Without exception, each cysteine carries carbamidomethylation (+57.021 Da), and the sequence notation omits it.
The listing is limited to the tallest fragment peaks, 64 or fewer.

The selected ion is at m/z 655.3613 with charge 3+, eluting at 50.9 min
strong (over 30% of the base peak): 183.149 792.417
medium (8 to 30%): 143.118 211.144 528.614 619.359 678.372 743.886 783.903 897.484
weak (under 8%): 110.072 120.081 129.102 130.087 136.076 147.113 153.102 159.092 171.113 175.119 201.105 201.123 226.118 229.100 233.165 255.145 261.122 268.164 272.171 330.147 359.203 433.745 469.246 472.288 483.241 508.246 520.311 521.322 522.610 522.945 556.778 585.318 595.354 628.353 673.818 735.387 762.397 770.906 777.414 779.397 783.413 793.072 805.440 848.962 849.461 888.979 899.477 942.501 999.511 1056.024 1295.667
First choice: AVPLPMTVRGHWFLSPR, probability 0.99
Modified residues: none
Calculated mass: 1963.0614 Da
Mass error: +0.3 ppm
Cleavages seen: 13 of 16
Precursor neutral mass: 1963.062 Da
Assigned peaks: immonium H (110.07) | immonium F (120.08) | a(2) (143.12) | b(2)-H2O (153.10) | immonium W (159.09) | b(2) (171.11) | y(1) (175.12) | int(PL-CO) (183.15) | int(PM-CO) (201.11) | int(TV) (201.12) | int(PL) (211.14) | int(PM) (229.10) | y(2)-NH3 (255.15) | b(3) (268.16) | y(2) (272.17) | int(PMT) (330.15) | y(3) (359.20) | y(4) (472.29) | int(PMTVR) (585.32) | y(5) (619.36) | y(11) 2+ (678.37) | y(12)-NH3 2+ (735.39) | y(12) 2+ (743.89) | y(13)-H2O 2+ (783.41) | y(13)-NH3 2+ (783.90) | y(13) 2+ (792.42) | y(6) (805.44) | y(14) 2+ (848.96) | y(14) 2+ 13C (849.46) | y(15)-NH3 2+ (888.98) | y(15) 2+ (897.48) | y(7) (942.50) | y(8) (999.51)

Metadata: The sample under study is from Homo sapiens. Proteins were digested with trypsin. Fragmentation technique: HCD.